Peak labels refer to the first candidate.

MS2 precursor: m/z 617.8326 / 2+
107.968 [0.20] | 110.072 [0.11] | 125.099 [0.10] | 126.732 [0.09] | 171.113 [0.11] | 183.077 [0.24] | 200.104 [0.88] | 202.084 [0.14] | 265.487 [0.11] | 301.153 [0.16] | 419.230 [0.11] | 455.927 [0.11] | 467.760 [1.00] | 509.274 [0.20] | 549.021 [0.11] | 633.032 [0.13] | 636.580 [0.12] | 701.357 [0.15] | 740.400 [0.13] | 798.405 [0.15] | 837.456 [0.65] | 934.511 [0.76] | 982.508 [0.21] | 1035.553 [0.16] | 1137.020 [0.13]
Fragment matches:
- 740.400: y8
- 837.456: y9
- 419.230: y9^2
- 934.511: y10
- 467.760: y10^2
- 1035.553: y11
- 200.104: b2
- 301.153: b3
- 509.274: y11-18^2
- 183.077: b2-17
Top hit: AQTPPGPSLSGSK[Label:13C(6)15N(2)] 80%
Precursor neutral mass: 1233.651 Da

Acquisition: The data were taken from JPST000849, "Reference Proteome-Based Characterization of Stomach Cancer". Sample origin: Homo sapiens. Sample details: strain: MKN-74; material: cells; health: stomach cancer; fraction: fraction 7. Digested with trypsin. The spectra come from Q Exactive, and fragmentation was by HCD.